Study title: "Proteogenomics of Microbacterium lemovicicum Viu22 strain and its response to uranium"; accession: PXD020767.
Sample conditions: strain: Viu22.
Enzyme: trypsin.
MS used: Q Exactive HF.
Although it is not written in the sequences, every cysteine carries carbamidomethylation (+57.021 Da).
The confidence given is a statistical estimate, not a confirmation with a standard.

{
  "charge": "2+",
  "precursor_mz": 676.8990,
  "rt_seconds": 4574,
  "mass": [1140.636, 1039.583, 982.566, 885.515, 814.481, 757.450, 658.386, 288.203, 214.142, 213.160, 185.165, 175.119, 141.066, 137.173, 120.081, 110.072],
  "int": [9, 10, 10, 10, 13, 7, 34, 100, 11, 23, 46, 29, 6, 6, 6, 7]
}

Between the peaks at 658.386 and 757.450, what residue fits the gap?
That is a gap of 99.064, so it matches valine (V) (residue mass 99.068).

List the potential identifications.
#1 LVTGPAGVGVVDIR (confident)

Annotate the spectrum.
175.12 y1, 185.17 a2, 213.16 b2, 288.20 y2, 658.39 y6, 757.45 y7, 814.48 y8, 885.52 y9, 982.57 y10, 1039.58 y11, 1140.64 y12

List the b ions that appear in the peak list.
b2.